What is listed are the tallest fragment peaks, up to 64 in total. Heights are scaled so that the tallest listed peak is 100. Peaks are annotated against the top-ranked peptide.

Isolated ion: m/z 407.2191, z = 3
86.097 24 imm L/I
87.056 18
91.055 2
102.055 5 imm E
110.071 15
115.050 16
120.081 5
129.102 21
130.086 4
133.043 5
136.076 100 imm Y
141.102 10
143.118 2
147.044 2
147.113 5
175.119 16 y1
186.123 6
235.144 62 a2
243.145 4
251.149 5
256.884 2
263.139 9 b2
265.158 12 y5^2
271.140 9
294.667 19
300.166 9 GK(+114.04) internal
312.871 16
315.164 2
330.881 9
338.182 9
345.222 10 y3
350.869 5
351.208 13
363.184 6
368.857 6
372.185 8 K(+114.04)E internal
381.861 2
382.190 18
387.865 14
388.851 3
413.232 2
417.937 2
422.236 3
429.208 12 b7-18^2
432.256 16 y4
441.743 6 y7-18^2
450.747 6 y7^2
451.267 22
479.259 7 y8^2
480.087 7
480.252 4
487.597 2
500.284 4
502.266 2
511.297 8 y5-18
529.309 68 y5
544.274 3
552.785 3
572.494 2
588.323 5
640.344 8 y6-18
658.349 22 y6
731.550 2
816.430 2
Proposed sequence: YVGK(+114.04)EPSGLR 0.99
PTMs: a diglycine remnant of ubiquitin on K4; Theoretical neutral mass: 1218.6357 Da; Mass error: -0.2 ppm; Explained intensity: 56%; Cleavages seen: 7 of 9; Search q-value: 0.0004; Protein match: Glutaminase kidney isoform, mitochondrial (Gls, D3Z7P3); Taxon: Mus musculus; Neutral mass: 1218.635 Da

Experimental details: Organism: Mus musculus. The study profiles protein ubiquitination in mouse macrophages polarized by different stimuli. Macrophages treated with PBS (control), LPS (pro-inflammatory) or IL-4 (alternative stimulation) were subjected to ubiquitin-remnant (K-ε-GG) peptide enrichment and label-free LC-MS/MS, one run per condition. Protease for the digest: trypsin. The spectra come from Q Exactive, and fragmentation was by HCD.